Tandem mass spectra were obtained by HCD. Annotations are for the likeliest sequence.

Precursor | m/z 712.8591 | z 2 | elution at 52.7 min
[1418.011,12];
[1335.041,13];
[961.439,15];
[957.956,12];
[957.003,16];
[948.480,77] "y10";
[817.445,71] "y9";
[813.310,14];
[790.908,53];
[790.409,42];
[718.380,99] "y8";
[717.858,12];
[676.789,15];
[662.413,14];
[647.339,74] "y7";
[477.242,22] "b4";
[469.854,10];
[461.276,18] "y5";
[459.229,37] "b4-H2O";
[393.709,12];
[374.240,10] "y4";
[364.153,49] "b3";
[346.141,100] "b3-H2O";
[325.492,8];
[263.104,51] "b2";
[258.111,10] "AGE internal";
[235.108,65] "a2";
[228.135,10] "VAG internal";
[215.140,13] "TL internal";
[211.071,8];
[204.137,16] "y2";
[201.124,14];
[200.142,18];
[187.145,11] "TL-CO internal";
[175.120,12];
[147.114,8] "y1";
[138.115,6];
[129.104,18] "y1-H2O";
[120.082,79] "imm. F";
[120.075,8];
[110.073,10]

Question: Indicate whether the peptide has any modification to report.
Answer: Negative.

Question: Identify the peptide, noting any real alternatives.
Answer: DFTLMVAGESGLGK 99%

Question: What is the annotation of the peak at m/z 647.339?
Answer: Ion y7 is the peak at m/z 647.339: the last 7 residues (GESGLGK), charge 1+.

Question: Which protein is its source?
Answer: Septin-4 (SEPTIN4, O43236), residues 144 to 157; it is shared, with other genes numbering 2.

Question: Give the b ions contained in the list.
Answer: b2, b3 and b4.